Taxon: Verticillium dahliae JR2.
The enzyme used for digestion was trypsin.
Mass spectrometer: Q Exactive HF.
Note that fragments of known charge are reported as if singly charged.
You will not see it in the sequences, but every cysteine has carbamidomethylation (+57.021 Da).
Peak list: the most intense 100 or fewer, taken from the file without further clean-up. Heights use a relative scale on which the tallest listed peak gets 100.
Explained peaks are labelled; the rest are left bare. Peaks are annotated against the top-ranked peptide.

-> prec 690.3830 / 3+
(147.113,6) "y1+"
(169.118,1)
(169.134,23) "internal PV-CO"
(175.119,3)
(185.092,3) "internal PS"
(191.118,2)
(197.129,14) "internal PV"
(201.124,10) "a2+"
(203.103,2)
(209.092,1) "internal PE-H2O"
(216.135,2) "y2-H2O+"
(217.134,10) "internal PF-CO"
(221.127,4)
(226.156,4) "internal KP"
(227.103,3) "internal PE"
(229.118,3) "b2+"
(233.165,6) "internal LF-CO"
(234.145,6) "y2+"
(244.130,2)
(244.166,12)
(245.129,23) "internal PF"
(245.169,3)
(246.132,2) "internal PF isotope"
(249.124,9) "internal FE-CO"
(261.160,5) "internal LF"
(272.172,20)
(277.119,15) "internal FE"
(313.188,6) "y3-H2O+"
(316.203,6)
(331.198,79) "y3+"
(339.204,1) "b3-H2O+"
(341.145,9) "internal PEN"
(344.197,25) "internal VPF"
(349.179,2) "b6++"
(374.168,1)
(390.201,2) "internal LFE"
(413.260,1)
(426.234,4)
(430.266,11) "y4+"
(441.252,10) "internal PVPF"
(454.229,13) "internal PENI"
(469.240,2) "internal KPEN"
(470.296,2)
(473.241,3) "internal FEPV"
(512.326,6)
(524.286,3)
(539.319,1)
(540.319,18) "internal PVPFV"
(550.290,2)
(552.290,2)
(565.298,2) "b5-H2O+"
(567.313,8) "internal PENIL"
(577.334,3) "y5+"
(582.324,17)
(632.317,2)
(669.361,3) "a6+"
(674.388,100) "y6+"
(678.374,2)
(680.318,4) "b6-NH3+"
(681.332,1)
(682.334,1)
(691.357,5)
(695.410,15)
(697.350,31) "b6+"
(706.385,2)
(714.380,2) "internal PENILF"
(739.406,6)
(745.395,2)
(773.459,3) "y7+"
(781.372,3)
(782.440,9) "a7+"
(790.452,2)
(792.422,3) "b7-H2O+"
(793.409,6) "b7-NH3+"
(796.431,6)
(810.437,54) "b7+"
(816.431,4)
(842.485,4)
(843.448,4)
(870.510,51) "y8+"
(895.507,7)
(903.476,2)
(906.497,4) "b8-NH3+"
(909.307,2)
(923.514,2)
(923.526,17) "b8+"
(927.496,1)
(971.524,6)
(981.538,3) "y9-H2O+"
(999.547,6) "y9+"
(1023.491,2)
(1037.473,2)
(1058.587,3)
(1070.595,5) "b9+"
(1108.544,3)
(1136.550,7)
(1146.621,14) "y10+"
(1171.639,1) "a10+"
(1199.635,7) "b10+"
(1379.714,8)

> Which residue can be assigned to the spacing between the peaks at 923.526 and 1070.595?
That is a gap of 147.069, so it matches phenylalanine (F) (residue mass 147.068).

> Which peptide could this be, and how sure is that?
DIKPENILFEPVPFVPSK - 99%

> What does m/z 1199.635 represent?
You are looking at b10+ at m/z 1199.635, which corresponds to the first 10 residues (DIKPENILFE), charge 1+.

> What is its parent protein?
Protein kinase domain-containing protein (BJF96_g791, A0A2J8DPN8), residues 263 to 280.